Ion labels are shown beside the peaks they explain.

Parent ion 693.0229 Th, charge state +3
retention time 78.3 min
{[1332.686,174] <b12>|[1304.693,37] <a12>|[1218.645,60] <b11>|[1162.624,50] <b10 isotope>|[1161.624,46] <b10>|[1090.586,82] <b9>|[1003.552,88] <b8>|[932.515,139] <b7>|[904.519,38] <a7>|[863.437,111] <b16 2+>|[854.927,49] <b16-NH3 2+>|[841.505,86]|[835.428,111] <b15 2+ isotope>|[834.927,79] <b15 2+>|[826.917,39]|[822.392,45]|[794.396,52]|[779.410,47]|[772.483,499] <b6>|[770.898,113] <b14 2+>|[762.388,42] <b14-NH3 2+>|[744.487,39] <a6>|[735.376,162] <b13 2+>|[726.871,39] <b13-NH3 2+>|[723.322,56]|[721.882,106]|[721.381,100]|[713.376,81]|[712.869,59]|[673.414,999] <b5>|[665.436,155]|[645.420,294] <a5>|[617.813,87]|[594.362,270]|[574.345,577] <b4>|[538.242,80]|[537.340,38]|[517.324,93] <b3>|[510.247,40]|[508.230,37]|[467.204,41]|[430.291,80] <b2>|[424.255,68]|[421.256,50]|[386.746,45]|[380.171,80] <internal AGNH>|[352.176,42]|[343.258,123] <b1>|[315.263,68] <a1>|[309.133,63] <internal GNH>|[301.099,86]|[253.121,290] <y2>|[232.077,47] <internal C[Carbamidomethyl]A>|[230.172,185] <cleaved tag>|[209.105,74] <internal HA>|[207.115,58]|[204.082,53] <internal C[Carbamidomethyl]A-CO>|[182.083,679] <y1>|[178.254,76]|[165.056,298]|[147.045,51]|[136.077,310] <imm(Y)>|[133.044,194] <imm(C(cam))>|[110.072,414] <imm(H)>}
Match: [TMT6plex]-LSSGVVC[Carbamidomethyl]ASAGNHAQGVAY, probability 0.99
Molecular formula: C85[13C]4H142N25[15N]O29S
Calculated monoisotopic mass: 2076.0261 Da
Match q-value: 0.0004
Species: Desulfitobacterium hafniense
Observed mass: 2076.047 Da
Order taken from the database: none

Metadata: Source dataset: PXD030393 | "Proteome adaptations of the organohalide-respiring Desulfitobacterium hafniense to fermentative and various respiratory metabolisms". Origin (species): Desulfitobacterium hafniense DCB-2. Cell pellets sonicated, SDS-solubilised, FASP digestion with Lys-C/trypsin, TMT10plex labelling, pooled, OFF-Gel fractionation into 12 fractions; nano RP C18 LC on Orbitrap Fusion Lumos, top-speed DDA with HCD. Sample details: strain: DCB-2; material: cells; extract: OFF-Gel peptide fraction; fraction: 09. The protein sample was treated with trypsin for digestion. Spectra were recorded on Orbitrap Fusion Lumos using HCD fragmentation.